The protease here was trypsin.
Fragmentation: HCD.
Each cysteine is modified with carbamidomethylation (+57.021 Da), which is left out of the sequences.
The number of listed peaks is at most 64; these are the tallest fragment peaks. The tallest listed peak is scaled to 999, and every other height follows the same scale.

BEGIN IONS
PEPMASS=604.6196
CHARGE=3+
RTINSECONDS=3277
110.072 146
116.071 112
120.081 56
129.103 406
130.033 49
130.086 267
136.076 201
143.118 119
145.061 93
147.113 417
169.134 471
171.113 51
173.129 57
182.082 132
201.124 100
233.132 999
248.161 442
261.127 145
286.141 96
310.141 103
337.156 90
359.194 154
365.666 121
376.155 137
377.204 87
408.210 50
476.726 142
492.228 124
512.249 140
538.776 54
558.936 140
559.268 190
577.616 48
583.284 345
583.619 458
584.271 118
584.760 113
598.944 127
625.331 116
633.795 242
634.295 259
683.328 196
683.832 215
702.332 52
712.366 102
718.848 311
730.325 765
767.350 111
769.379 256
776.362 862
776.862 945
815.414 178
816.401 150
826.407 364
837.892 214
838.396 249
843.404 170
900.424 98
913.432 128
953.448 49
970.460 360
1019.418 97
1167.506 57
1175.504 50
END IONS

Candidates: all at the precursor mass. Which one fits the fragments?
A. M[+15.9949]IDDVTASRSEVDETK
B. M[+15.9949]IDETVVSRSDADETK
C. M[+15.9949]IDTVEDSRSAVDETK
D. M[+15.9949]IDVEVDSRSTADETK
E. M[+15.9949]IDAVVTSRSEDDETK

E fits best. Series b and y, matched ions: 8 for A, 8 for B, 8 for C, 8 for D and 12 for E.

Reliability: confident
Annotated peaks:
  116.071 y2-NH3²⁺
  129.103 y1-H2O
  130.086 y1-NH3
  147.113 y1
  233.132 a2
  248.161 y2
  261.127 b2
  286.141 internal DAV
  359.194 y3-H2O
  376.155 b3
  377.204 y3
  492.228 y4
  538.776 b10²⁺
  583.284 parent-CH4SO³⁺
  583.619 parent-CH4SO³⁺ isotope
  598.944 parent-NH3³⁺
  633.795 y11²⁺
  634.295 y11²⁺ isotope
  683.328 y12²⁺
  683.832 y12²⁺ isotope
  718.848 y13²⁺
  767.350 y14-H2O²⁺
  776.362 y14²⁺
  776.862 y14²⁺ isotope
  1167.506 y10